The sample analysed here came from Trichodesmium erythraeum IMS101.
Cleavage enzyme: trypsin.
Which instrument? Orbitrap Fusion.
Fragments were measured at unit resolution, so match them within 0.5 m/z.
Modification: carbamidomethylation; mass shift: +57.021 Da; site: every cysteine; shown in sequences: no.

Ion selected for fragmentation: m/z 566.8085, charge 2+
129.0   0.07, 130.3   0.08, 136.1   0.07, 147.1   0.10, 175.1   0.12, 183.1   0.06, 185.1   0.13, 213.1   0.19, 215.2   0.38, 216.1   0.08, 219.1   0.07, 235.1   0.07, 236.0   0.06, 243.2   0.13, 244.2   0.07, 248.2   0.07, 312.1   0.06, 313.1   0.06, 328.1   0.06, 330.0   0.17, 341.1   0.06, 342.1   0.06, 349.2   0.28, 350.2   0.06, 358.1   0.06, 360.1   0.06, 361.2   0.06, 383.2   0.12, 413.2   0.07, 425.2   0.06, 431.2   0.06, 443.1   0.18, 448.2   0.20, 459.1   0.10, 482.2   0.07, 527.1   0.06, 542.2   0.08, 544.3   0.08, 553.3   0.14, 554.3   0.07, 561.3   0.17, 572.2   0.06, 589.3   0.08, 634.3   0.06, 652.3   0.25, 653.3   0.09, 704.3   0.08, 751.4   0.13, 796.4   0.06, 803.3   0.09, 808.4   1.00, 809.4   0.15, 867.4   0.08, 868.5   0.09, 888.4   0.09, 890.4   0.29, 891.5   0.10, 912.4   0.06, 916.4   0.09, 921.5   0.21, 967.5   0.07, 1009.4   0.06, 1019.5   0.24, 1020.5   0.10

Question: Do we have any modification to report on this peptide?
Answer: No, there is none to report.

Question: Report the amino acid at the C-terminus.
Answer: Lysine, K.

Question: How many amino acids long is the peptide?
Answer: Its length is 10 residues.

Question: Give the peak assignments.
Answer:
y1 +K	147.1
y2 +T	248.2
y3 +T	349.2
y4 +V	448.2
y5 +L	561.3
y8 +DDV	890.4
y9 +E	1019.5
b2 +IE	243.2
b3 +D	358.1
b5 +DV	572.2
y1-H2O	129.0
y4-NH3	431.2
b3-NH3	341.1
b8-H2O	867.4
a2	215.2
y5-NH3 or a5	544.3
y3 M+1	350.2
y8 M+1	891.5
y9 M+1	1020.5

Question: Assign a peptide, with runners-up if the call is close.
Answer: {"IEDDVLVTTK": 0.99}

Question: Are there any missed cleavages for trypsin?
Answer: Missed sites: 0.